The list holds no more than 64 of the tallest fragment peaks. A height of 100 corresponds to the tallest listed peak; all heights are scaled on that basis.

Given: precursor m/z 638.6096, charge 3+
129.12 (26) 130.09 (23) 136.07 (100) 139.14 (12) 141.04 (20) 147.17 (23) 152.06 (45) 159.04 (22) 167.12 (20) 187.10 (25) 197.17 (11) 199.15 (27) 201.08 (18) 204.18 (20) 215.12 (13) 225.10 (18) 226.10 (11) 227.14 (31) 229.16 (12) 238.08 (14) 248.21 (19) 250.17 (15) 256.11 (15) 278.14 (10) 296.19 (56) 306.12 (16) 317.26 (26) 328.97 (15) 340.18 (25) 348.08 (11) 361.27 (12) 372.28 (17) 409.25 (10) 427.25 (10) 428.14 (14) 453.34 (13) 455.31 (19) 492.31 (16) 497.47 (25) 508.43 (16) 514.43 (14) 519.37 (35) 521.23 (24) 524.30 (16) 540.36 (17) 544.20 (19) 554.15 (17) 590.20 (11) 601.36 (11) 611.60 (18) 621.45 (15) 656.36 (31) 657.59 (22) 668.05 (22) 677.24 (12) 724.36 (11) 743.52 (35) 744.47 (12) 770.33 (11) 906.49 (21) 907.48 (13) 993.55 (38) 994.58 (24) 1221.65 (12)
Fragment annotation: immonium Y 136.07; y9 993.55; y5 519.37; y7 743.52; y6 656.36; y1-H2O 129.12; y3 317.26; y9++ 497.47; b2 187.10; y9 M+1 994.58; y14+++ 521.23; y1 147.17; y12++ 668.05; a2 or y3++ 159.04; y8 906.49; y2 204.18; y11++ 611.60; y7++ 372.28; y10++ 554.15; b3-H3PO4 256.11; y6++ 328.97; y8 M+1 907.48; y7 M+1 744.47; y11 1221.65
Call: GES[Phospho]PELDLSYSHSDLGK
Estimated confidence: 99%
Elemental formula: C78H121N20O34P; Bonds covered: 13 of 16; Organism: Mus musculus; Measured neutral mass: 1912.807 Da; Order taken from the database: G1-E2, P4-E5, S13-D14

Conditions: Taxonomy: Mus musculus. Source instrument: Orbitrap Fusion Lumos. Fragment masses are of low resolution, good to about 0.5 m/z.